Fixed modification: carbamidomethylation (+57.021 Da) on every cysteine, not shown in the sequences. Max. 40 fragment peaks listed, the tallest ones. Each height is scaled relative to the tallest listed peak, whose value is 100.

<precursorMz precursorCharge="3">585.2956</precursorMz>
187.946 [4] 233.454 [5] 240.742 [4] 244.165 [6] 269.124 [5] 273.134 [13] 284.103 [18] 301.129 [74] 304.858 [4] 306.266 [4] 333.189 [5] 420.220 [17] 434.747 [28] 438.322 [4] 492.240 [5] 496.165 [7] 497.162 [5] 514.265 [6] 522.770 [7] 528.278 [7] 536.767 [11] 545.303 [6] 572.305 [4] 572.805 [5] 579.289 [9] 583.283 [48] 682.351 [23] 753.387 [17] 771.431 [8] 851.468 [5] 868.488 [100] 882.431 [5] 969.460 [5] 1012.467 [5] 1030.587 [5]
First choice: ERIEKESEAVYSSAR
Match confidence: near certain, 99%
PTMs: none; Chemical formula: C73H120N22O28; Monoisotopic mass: 1752.8642 Da; Mass error: +0.4 ppm; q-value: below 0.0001; Protein: methylcrotonoyl-CoA carboxylase (CTHT_0013320, G0S1E6); Protein's organism: Chaetomium thermophilum; Residues whose order the peaks leave open: E1-E4, K5-E6, S13-R15
Ions assigned: 269.124 is b2-NH3; 333.189 is y3; 420.220 is y4; 492.240 is b8-H2O^2; 528.278 is b4; 536.767 is b9^2; 579.289 is p-H2O^3; 583.283 is y5; 682.351 is y6; 753.387 is y7; 882.431 is y8; 969.460 is y9

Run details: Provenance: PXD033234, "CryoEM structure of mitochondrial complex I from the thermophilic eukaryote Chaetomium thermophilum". Source species: Thermochaetoides thermophila. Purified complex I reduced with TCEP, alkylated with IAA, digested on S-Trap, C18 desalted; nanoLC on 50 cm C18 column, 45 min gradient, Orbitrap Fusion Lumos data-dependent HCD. Protease for the digest: trypsin. Run on Orbitrap Fusion Lumos, fragmented with HCD.